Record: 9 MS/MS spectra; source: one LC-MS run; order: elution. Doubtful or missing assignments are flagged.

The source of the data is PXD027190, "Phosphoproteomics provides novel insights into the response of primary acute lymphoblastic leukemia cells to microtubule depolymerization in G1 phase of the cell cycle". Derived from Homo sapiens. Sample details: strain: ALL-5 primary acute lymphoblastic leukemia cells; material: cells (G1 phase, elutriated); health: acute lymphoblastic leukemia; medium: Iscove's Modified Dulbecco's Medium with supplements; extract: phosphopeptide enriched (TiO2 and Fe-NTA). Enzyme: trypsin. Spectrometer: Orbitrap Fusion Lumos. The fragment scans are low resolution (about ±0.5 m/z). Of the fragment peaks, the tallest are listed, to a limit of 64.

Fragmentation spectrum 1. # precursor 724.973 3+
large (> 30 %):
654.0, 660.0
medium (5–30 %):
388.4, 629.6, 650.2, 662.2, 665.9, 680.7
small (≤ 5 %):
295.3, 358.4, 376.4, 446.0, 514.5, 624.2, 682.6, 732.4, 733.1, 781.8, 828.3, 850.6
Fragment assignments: 295.3 [y3^2], 376.4 [y1], 388.4 [y5^2], 446.0 [y6^2], 624.2 [y9-98^2], 781.8 [y11^2]
Likeliest peptide: [TMT6plex]-QSS[Phospho]SEQC[Carbamidomethyl]S[Phospho]DGEGRK[TMT6plex] 0.50 / [TMT6plex]-QS[Phospho]SSEQC[Carbamidomethyl]S[Phospho]DGEGRK[TMT6plex] 0.30
Too few site-determining ions to place the modification firmly.

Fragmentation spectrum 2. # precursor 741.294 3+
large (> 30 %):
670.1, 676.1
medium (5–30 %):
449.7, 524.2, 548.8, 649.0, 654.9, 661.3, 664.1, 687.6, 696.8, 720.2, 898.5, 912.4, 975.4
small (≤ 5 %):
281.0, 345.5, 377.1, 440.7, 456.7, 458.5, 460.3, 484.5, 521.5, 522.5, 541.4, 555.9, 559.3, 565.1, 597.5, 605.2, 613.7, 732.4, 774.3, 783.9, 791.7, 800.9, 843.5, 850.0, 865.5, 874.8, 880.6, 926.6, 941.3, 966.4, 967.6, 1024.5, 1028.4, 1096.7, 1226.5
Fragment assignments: 377.1 [y3], 449.7 [b6^2], 458.5 [b2], 484.5 [b7-98^2], 524.2 [y4], 548.8 [b8-98^2], 613.7 [y10-98^2], 661.3 [y5], 676.1 [b10-98^2], 720.2 [y11^2], 732.4 [b11-98^2], 898.5 [b6], 975.4 [b15-98^2], 1024.5 [b15^2], 1028.4 [y8], 1226.5 [y10-98]
Likeliest peptide: [TMT6plex]-DLTHSDS[Phospho]ESS[Phospho]LHM[Oxidation]SDR 0.85 / [TMT6plex]-DLTHSDS[Phospho]ES[Phospho]SLHM[Oxidation]SDR 0.10
Too few site-determining ions to place the modification firmly.
Formula: C79[13C]4H135N24[15N]O40P2S
Theoretical neutral mass: 2220.8599 Da
Intensity explained: 46%
Protein: Stromal interaction molecule 1 (STIM1, Q13586)

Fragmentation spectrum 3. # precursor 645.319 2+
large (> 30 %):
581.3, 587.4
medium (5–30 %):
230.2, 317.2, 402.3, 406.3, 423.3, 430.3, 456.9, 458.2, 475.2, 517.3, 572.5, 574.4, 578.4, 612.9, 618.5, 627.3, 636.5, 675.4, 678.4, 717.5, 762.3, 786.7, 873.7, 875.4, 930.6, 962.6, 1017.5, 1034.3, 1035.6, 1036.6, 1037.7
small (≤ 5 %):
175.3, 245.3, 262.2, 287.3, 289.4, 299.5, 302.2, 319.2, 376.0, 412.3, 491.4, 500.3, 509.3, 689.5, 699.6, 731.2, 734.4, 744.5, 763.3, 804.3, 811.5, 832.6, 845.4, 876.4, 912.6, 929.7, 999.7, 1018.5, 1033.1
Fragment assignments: 175.3 [y1], 245.3 [y2-17], 262.2 [y2], 317.2 [b1], 319.2 [y3], 402.3 [a2], 412.3 [b2-18], 430.3 [b2], 475.2 [y5-98], 500.3 [b3-17], 517.3 [b3], 574.4 [y6-98], 618.5 [b4], 636.5 [parent-18^2], 675.4 [y7-98], 689.5 [a5], 717.5 [b5], 762.3 [y8-98], 763.3 [y8-98 isotope], 875.4 [y9-98], 876.4 [y9-98 isotope], 930.6 [b8-98], 1017.5 [b9-98], 1018.5 [b9-98 isotope]
Likeliest peptide: [TMT6plex]-SISTVSS[Phospho]GSR 0.65 / [TMT6plex]-SISTVS[Phospho]SGSR 0.35
Too few site-determining ions to place the modification firmly.
Protein: Protein sprouty homolog 2 (SPRY2, O43597)

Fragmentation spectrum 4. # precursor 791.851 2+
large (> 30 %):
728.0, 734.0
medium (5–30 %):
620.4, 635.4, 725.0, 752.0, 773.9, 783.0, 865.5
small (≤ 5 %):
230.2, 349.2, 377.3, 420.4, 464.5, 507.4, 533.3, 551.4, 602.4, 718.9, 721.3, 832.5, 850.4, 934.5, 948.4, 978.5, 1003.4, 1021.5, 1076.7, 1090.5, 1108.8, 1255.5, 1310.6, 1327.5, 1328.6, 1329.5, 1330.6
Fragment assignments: 377.3 [b1], 420.4 [y4], 464.5 [b2], 507.4 [y5], 551.4 [b3], 620.4 [b4-98], 635.4 [y6], 721.3 [b5-98], 783.0 [parent-18^2], 850.4 [b6-98], 865.5 [y8], 934.5 [y9-98], 1021.5 [y10-98], 1108.8 [y11-98], 1310.6 [b11-98]
Likeliest peptide: [TMT6plex]-FSSS[Phospho]TEQSSASR 0.90 / [TMT6plex]-FSS[Phospho]STEQSSASR 0.05
Too few site-determining ions to place the modification firmly.
Formula: C58[13C]4H101N17[15N]O28P
Theoretical neutral mass: 1581.6875 Da
Intensity explained: 24%

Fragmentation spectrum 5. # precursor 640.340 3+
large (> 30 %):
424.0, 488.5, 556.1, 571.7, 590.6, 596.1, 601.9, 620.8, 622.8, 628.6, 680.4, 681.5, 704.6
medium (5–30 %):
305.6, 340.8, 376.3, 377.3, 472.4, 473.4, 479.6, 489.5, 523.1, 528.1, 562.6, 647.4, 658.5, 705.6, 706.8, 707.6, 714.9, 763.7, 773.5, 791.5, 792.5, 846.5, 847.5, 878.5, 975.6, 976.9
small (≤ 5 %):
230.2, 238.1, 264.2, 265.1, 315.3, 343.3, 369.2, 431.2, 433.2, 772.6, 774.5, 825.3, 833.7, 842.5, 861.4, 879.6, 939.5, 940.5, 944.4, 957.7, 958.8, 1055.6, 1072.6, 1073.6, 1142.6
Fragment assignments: 315.3 [a1], 340.8 [b4^2], 343.3 [b1], 376.3 [y1], 377.3 [y1 isotope], 424.0 [b6-98^2], 479.6 [y8-18^2], 488.5 [y8^2], 523.1 [y9-98^2], 556.1 [b8-18^2], 571.7 [y9^2 or y10-98^2], 590.6 [y3], 620.8 [y10^2], 647.4 [y4], 680.4 [b4], 681.5 [b4 isotope], 704.6 [y5], 705.6 [y5 isotope], 772.6 [b13^2], 773.5 [y6-18], 791.5 [y6], 792.5 [y6 isotope], 846.5 [b6-98], 847.5 [b6-98 isotope], 878.5 [y7], 879.6 [y7 isotope], 957.7 [y8-18], 958.8 [y8-18 isotope], 975.6 [y8], 1142.6 [y9]
Likeliest peptide: [TMT6plex]-IEHAPS[Phospho]PSSGGTLK[TMT6plex] 0.95
Formula: C75[13C]8H138N19[15N]2O28P
Theoretical neutral mass: 1917.9967 Da
Intensity explained: 62%
Protein: Cyclin-dependent kinase 13 (CDK13, Q14004)

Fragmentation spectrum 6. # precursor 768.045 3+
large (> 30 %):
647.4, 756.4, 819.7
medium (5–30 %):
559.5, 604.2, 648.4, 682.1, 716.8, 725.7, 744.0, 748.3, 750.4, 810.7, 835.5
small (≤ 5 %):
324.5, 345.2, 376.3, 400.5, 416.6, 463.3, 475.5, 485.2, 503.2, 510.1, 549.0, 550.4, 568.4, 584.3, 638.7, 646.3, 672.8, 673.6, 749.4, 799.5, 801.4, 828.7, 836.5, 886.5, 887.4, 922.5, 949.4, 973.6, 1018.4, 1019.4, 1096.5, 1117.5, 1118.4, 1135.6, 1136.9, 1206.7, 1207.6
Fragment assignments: 376.3 [y1], 559.5 [b9-18^2], 568.4 [b9^2], 604.2 [b10^2], 647.4 [y4], 648.4 [y4 isotope], 682.1 [b12-18^2], 725.7 [b13-18^2], 748.3 [y5], 749.4 [y5 isotope], 819.7 [b15-18^2], 835.5 [y6], 836.5 [y6 isotope], 886.5 [y16-18^2], 922.5 [y7], 1135.6 [b9], 1206.7 [b10], 1207.6 [b10 isotope]
Likeliest peptide: [TMT6plex]-DAPTS[Phospho]PASVASSSSTPSSK[TMT6plex] 0.90 / [TMT6plex]-DAPT[Phospho]SPASVASSSSTPSSK[TMT6plex] 0.05
Too few site-determining ions to place the modification firmly.
Formula: C87[13C]8H159N22[15N]2O39P
Theoretical neutral mass: 2301.1143 Da
Intensity explained: 53%
Protein: Transducin-like enhancer protein 3 (TLE3, Q04726)

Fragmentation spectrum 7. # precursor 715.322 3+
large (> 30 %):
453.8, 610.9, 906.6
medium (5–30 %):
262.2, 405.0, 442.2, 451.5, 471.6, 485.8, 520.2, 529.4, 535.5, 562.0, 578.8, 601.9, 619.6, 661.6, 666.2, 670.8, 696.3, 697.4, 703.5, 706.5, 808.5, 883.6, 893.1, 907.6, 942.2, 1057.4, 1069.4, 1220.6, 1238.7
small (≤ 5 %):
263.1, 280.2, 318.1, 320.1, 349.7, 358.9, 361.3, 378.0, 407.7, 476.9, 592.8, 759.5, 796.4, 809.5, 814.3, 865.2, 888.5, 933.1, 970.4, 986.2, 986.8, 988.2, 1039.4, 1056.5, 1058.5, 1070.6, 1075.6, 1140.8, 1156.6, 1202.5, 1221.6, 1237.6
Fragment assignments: 262.2 [y2], 361.3 [y3], 453.8 [y8^2], 529.4 [y5], 535.5 [y9^2], 578.8 [y10^2], 610.9 [b10-18^2], 666.2 [y12^2], 696.3 [y6], 796.4 [b6-18], 808.5 [y8-98 or b13^2], 814.3 [b6], 888.5 [y8-18], 906.6 [y8], 907.6 [y8 isotope], 933.1 [b16-18^2], 942.2 [b16^2], 970.4 [b8-18], 1057.4 [b9-18], 1069.4 [y9], 1075.6 [b9], 1156.6 [y10], 1220.6 [b10-18], 1221.6 [b10-18 isotope], 1237.6 [b11-98], 1238.7 [b10]
Likeliest peptide: [TMT6plex]-SSS[Phospho]VGSSSSYPIS[Phospho]PAVSR 0.35 / [TMT6plex]-SS[Phospho]SVGSSSSYPIS[Phospho]PAVSR 0.30 / [TMT6plex]-S[Phospho]SSVGSSSSYPIS[Phospho]PAVSR 0.20 / [TMT6plex]-SSSVGS[Phospho]SSSYPIS[Phospho]PAVSR 0.05
Too few site-determining ions to place the modification firmly.
Protein: Plectin (PLEC, Q15149)

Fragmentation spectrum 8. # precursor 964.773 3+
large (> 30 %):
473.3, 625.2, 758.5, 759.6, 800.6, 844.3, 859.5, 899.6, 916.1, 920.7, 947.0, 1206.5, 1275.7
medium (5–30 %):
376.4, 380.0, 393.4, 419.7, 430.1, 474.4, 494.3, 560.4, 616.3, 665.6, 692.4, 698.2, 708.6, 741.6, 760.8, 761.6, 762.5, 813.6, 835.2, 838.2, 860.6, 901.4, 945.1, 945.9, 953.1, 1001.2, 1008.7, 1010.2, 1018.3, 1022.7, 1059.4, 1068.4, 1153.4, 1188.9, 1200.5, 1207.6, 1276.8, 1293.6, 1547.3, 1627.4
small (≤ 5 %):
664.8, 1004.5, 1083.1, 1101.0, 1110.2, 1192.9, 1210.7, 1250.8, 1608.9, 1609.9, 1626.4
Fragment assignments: 376.4 [y1], 380.0 [y5^2], 393.4 [b1], 473.3 [y2], 474.4 [y2 isotope], 494.3 [b2], 560.4 [y3], 625.2 [y9^2], 692.4 [b4], 708.6 [y10^2], 758.5 [y5], 759.6 [y5 isotope], 800.6 [y12^2], 844.3 [y13^2], 859.5 [y6], 860.6 [y6 isotope], 1022.7 [y7], 1068.4 [b16^2], 1101.0 [y17^2], 1206.5 [b8], 1207.6 [b8 isotope], 1250.8 [y20^2], 1275.7 [b9-18], 1276.8 [b9-18 isotope], 1293.6 [b9]
Likeliest peptide: [TMT6plex]-YTPTS[Phospho]PSYSPSS[Phospho]PEYTPTSPK[TMT6plex] 0.55 / [TMT6plex]-YTPTSPS[Phospho]YSPSS[Phospho]PEYTPTSPK[TMT6plex] 0.10 / [TMT6plex]-YTPTSPSYS[Phospho]PSS[Phospho]PEYTPTSPK[TMT6plex] 0.10 / [TMT6plex]-YTPTSPSY[Phospho]SPSS[Phospho]PEYTPTSPK[TMT6plex] 0.05
Too few site-determining ions to place the modification firmly.
Protein: DNA-directed RNA polymerase II subunit RPB1 (POLR2A, P24928)

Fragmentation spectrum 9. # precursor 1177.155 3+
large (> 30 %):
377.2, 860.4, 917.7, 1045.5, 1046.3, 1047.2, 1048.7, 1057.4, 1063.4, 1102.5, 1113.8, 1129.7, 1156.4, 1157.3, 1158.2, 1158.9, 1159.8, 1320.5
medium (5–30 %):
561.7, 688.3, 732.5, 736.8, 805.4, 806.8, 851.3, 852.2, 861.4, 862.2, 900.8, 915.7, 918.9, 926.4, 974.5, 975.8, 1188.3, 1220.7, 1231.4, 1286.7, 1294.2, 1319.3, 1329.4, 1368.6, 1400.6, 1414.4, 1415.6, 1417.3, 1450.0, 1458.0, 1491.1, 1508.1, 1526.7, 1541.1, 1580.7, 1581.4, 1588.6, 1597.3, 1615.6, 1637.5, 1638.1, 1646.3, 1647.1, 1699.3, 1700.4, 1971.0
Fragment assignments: 377.2 [b1], 732.5 [b5], 860.4 [b6], 861.4 [b6 isotope], 926.4 [y8], 974.5 [b8], 1045.5 [b9], 1046.3 [b9 isotope], 1057.4 [b23-98^2], 1102.5 [b10], 1156.4 [y10], 1157.3 [y10 isotope], 1286.7 [b12], 1319.3 [y11], 1400.6 [y12-18], 1417.3 [b28^2], 1580.7 [b31-18^2], 1597.3 [b32-98^2], 1637.5 [b32-18^2], 1646.3 [b32^2]
Likeliest peptide: [TMT6plex]-FPSGNQGGAGPSQGSGGGTGGS[Phospho]VYTEDNDDDLYG 0.75 / [TMT6plex]-FPSGNQGGAGPSQGSGGGT[Phospho]GGSVYTEDNDDDLYG 0.05
Too few site-determining ions to place the modification firmly.